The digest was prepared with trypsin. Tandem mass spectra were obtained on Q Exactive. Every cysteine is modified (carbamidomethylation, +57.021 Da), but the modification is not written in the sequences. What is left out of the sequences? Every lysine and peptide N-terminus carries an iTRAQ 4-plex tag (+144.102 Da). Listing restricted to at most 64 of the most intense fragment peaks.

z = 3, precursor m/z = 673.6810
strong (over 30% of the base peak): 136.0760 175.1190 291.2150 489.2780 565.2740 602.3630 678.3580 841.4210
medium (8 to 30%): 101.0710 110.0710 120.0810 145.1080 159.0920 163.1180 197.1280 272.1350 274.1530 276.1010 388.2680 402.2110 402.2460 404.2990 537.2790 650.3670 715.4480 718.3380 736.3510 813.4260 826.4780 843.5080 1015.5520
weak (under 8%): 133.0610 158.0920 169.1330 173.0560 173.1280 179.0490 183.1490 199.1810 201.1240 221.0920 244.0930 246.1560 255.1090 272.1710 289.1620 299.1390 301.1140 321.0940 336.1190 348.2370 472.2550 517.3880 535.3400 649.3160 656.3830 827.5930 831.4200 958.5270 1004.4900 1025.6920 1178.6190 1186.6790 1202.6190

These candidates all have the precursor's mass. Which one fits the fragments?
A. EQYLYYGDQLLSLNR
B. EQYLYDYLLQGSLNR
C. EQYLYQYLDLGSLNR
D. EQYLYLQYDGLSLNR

Chosen: A (EQYLYYGDQLLSLNR).

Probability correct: 99%
Assignments: {"immonium Y": 136.08, "b4": 678.36, "b3": 565.27, "y5": 602.36, "y4": 489.28, "b5": 841.42, "y1": 175.12, "y6": 715.45, "b2": 402.21, "y9": 1015.55, "a3": 537.28, "cleaved tag": 145.11, "a4": 650.37, "y2-NH3": 272.14, "y3": 402.25, "y7": 843.51, "y7-NH3": 826.48, "immonium Q": 101.07, "b1": 274.15, "a5": 813.43, "y2": 289.16, "int. DQ": 244.09, "int. LS-CO": 173.13, "int. GD": 173.06, "int. LS": 201.12, "int. YGD": 336.12, "b6": 1004.49, "y1-NH3": 158.09, "int. GDQ": 301.11, "y4-NH3": 472.26, "y8": 958.53, "a1": 246.16, "int. YG": 221.09, "y10": 1178.62}